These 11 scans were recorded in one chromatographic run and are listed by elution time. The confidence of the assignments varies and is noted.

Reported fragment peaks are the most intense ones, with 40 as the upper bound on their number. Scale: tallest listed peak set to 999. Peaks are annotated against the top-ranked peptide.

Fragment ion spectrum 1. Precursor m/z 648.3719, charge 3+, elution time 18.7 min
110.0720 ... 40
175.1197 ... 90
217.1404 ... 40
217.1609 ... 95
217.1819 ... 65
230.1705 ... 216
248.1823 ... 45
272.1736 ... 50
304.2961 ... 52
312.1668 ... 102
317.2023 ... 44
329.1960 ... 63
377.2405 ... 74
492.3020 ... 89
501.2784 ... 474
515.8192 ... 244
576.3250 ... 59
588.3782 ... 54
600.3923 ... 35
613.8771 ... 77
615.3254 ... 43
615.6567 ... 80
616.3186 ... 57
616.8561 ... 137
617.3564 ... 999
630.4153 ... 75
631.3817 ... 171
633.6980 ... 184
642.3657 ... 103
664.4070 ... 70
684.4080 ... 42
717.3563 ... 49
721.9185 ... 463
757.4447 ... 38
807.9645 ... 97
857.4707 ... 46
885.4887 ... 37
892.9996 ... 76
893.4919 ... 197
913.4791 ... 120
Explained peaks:
- 175.12: y1+
- 230.17: tag ion
- 312.17: y3-NH3+
- 317.20: b1+
- 329.20: y3+
- 501.28: y5+
- 515.82: b6++
- 576.33: b4+
- 613.88: b8++
- 616.32: y6+
- 642.37: parent-H2O+++
- 664.41: b9++
- 684.41: y11++
- 717.36: y7+
- 721.92: b10++
- 757.44: b11++
- 807.96: b12++
- 913.48: y9+
Peptide matches:
1. (tmt)-SGTTPK(tmt)PVTN(deam)ATPGR	very strong, 99%

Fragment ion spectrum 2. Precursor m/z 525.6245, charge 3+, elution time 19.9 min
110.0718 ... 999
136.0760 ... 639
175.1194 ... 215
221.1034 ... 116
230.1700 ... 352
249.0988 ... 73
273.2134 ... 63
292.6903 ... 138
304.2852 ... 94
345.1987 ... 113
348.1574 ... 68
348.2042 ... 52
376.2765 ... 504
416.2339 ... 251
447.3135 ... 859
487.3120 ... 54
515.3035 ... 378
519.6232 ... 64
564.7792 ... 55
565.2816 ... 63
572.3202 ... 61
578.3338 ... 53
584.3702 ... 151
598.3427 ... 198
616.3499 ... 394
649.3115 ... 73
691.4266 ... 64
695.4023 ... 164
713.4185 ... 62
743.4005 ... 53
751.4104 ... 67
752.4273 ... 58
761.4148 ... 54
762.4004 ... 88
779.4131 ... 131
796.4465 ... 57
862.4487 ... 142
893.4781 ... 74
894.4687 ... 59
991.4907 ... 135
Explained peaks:
- 110.07: imm(H)
- 136.08: imm(Y)
- 230.17: tag ion
- 292.69: y3++
- 345.20: b1+
- 348.16: internal TYT(-h2o)
- 348.20: y4-H2O++
- 376.28: y1+
- 416.23: b2+
- 447.31: y2+
- 487.31: a3+
- 515.30: b3+
- 519.62: parent-H2O+++
- 564.78: b8++
- 565.28: b8++ isotope
- 584.37: y3+
- 598.34: b4-H2O+
- 616.35: b4+
- 695.40: y4-H2O+
- 713.42: y4+
- 779.41: b5+
- 796.45: y5+
- 862.45: b6+
- 991.49: b7+
Peptide matches:
1. (tmt)-DAVTYT(-h2o)EHAK(tmt)	moderate, 65%
2. (tmt)-DAVTYTE(-h2o)HAK(tmt)	very weak, 25%
The peaks do not settle the modification site.

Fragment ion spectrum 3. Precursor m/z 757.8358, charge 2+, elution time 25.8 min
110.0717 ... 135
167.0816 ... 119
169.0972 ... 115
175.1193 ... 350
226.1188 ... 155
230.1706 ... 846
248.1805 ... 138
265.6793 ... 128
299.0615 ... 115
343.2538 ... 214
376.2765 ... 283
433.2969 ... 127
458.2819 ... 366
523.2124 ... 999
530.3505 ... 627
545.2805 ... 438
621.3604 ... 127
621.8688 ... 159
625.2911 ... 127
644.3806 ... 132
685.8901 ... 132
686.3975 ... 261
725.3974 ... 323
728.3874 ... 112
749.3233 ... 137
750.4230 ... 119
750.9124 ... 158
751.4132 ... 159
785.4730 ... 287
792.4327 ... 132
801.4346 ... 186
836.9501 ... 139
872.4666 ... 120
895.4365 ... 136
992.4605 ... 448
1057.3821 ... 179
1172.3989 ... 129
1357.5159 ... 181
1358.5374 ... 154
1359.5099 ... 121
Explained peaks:
- 175.12: y1+
- 230.17: tag ion
- 343.25: b1+
- 458.28: b2+
- 523.21: y4+
- 749.32: parent-NH3++
- 992.46: b7+
- 1057.38: y9+
- 1172.40: y10+
Peptide matches:
1. (tmt)-IDMSSNN(deam)GC(cam)MR	weak, 55%

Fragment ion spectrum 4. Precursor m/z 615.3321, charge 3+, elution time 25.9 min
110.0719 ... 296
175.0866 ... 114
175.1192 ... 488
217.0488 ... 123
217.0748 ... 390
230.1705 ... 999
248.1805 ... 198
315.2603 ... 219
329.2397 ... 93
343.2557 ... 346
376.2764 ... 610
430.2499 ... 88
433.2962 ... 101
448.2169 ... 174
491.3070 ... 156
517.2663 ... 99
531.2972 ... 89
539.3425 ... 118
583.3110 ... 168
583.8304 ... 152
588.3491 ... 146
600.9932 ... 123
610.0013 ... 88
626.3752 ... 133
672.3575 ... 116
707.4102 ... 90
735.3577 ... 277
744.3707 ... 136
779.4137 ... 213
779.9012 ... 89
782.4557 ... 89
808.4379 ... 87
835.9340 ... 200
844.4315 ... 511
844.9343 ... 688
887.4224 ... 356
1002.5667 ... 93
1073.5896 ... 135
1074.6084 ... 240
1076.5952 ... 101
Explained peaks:
- 230.17: tag ion
- 329.24: b1+
- 376.28: y1+
- 433.30: y2+
- 779.41: y6+
Peptide matches:
1. (tmt)-VVYDTQGADGSSGK(tmt) picked at isotope +2	weak, 50%
2. (tmt)-AEPGAGATC(cam)RLLGWR	very weak, 15%
The evidence is split between these peptides.

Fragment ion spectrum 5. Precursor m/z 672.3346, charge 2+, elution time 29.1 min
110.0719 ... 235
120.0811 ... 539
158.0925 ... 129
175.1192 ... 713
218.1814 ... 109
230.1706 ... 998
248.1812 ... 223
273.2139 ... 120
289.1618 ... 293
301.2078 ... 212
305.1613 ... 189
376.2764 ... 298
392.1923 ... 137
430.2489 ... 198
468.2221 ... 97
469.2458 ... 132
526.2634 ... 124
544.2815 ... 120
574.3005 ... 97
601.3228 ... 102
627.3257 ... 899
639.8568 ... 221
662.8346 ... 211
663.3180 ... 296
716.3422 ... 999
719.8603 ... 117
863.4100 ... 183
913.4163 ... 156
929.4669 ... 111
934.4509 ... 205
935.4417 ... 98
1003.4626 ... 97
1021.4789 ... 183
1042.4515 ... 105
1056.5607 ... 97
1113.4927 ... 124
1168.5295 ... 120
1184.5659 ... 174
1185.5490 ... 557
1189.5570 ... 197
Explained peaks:
- 120.08: imm(F)
- 158.09: y1-NH3+
- 175.12: y1+
- 230.17: tag ion
- 273.21: a1+
- 301.21: b1+
- 305.16: y2-NH3+
- 392.19: y3-NH3+
- 430.25: b2+
- 627.33: y5+
- 662.83: parent-H2O++
- 663.32: parent-NH3++
- 716.34: b5+
- 863.41: b6+
- 913.42: y8+
- 934.45: b7+
- 1003.46: b8-H2O+
- 1021.48: b8+
- 1042.45: y9+
Peptide matches:
1. (tmt)-AENGDFASFR picked at isotope +1	very strong, 99%

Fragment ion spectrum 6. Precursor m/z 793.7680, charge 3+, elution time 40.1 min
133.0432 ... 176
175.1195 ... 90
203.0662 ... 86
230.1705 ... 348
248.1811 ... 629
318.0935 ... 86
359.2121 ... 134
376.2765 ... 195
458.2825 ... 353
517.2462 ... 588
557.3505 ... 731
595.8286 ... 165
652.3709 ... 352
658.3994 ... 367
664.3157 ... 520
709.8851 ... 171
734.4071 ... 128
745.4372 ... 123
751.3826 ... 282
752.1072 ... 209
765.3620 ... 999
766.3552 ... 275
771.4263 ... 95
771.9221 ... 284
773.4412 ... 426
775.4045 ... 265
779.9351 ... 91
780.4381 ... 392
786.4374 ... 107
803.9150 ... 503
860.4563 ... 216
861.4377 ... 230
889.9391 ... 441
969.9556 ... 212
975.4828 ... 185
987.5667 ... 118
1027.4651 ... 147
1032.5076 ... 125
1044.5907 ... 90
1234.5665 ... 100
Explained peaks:
- 230.17: tag ion
- 376.28: y1+
- 987.57: y7+
- 1044.59: y8+
Peptide matches:
1. (tmt)-LMATQM(ox)TAAGLGPGVEQTK(tmt) picked at isotope +1	weak, 45%
2. (tmt)-PTRHIREQLAQETGLNMR	very weak, 15%
3. (tmt)-LM(ox)ATQMTAAGLGPGVEQTK(tmt) picked at isotope +1	very weak, 10%

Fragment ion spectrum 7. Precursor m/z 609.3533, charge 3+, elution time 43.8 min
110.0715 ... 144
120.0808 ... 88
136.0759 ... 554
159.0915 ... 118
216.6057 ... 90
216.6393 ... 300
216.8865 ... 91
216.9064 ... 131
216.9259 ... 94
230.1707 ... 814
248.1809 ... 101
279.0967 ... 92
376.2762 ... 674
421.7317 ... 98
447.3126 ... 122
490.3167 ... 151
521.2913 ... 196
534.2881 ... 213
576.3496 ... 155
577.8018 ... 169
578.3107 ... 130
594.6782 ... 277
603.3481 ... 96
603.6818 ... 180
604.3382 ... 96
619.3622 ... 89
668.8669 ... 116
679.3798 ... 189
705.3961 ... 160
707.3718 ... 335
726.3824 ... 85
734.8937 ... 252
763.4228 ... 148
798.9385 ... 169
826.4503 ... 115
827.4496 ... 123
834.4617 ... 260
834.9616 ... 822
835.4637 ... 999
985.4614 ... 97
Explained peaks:
- 230.17: tag ion
- 376.28: y1+
- 490.32: y2+
- 603.35: parent-H2O+++
- 603.68: parent-NH3+++
- 619.36: y9-H2O++
- 763.42: y12++
Peptide matches:
1. (tmt)-AGVNTVTTLVENK(tmt) + a sodium ion in place of a proton (+21.982 Da) (site open)	very weak, 25%

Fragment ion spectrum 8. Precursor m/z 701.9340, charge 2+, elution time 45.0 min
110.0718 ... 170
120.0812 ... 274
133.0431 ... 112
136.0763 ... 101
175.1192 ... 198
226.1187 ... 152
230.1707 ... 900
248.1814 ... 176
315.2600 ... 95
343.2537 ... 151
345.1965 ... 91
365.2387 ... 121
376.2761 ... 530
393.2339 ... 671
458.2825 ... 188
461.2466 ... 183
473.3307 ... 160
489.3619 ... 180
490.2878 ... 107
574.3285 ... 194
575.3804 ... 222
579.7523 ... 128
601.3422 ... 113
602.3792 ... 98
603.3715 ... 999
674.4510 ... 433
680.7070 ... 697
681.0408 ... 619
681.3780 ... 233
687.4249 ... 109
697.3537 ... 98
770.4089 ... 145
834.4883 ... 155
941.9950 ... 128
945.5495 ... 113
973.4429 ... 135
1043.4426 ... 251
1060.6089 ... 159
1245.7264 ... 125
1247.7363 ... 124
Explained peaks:
- 230.17: tag ion
- 315.26: a1+
- 343.25: b1+
- 376.28: y1+
- 489.36: y2+
- 1060.61: y7+
Peptide matches:
1. (tmt)-IAQ(deam)LEEIK(tmt)	very weak, 35%
2. (tmt)-LEVDIDIK(tmt)	very weak, 5%
The evidence is split between these peptides.

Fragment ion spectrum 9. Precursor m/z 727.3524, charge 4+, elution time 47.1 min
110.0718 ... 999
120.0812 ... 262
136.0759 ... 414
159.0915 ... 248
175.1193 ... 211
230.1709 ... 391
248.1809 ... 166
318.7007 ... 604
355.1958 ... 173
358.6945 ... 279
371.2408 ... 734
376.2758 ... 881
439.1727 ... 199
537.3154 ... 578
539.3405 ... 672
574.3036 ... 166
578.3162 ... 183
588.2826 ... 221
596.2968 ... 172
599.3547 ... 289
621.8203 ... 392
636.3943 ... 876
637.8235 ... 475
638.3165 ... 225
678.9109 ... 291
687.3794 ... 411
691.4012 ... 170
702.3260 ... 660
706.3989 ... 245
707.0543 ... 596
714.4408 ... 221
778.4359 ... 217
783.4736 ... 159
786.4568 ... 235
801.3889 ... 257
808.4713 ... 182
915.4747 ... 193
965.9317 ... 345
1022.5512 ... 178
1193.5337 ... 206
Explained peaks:
- 110.07: imm(H)
- 136.08: imm(Y)
- 159.09: imm(W)
- 230.17: tag ion
- 318.70: y3++
- 376.28: y1+
- 439.17: internal HWD
- 539.34: y2+
- 588.28: b3+
- 636.39: y3+
- 702.33: b4+
- 801.39: b5+
- 965.93: b13++
- 1193.53: b8+
Peptide matches:
1. (tmt)-ENN(deam)NVNYDWIHWDPENPYK(tmt)	weak, 45%
2. (tmt)-EN(deam)NNVNYDWIHWDPENPYK(tmt)	weak, 40%
The peaks do not settle the modification site.

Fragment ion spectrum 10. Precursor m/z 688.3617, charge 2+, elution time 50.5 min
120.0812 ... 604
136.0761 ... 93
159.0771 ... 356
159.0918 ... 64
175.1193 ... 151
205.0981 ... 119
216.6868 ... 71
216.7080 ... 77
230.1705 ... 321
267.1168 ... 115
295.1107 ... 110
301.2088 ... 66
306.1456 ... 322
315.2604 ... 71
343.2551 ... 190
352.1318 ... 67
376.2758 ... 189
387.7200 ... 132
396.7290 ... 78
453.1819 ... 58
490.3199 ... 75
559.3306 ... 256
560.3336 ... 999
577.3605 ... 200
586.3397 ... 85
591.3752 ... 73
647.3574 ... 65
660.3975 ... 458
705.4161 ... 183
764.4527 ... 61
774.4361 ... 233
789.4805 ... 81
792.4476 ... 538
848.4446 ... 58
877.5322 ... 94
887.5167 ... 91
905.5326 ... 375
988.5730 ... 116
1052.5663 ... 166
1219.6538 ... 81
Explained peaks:
- 120.08: imm(F)
- 159.08: y2-H2O+
- 205.10: internal FG
- 230.17: tag ion
- 267.12: internal M(ox)F-CO
- 295.11: internal M(ox)F
- 306.15: y3-H2O+
- 315.26: a1+
- 343.26: b1+
- 352.13: internal M(ox)FG
- 453.18: y4-H2O+
- 490.32: b2+
- 591.38: b3+
- 705.42: b4+
- 764.45: a5+
- 774.44: b5-H2O+
- 792.45: b5+
- 877.53: a6+
- 887.52: b6-H2O+
- 905.53: b6+
- 988.57: b7-CH4SO+
- 1052.57: b7+
Peptide matches:
1. (tmt)-IFTNSLM(ox)FGT	very strong, 99%

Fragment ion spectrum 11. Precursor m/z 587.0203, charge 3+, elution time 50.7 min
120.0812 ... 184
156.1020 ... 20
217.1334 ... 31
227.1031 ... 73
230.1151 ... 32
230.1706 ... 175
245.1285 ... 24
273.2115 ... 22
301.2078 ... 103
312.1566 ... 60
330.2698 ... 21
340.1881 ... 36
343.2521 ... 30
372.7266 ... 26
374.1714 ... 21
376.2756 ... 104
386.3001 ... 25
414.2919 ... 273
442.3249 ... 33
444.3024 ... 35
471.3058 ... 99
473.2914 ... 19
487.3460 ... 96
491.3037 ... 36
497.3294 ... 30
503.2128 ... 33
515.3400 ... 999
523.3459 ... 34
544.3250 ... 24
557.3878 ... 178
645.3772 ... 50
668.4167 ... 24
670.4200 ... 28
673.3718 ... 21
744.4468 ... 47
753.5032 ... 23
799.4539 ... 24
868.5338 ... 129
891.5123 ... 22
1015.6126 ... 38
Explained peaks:
- 120.08: imm(F)
- 230.17: tag ion
- 312.16: internal PVD
- 343.25: b1+
- 372.73: y5++
- 376.28: y1+
- 444.30: b2+
- 473.29: y2-H2O+
- 491.30: y2+
- 544.33: y3-H2O+
- 557.39: b3+
- 645.38: y4+
- 744.45: y5+
- 753.50: b5+
- 868.53: b6+
- 891.51: y6+
- 1015.61: b7+
Peptide matches:
1. (tmt)-ITLPVDFVT(-h2o)ADK(tmt)	weak, 55%
2. (tmt)-ITLPVDFVTAD(-h2o)K(tmt)	very weak, 30%
The peaks do not settle the modification site.

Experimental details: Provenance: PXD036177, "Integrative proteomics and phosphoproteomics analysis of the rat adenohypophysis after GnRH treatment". The sample derives from Rattus norvegicus. Recorded for this sample: material: adenohypophysis; multiplexed conditions: negative control and GnRH (gonadorelin) treated. The digesting enzyme was trypsin. Spectra were recorded on Q Exactive HF using HCD fragmentation.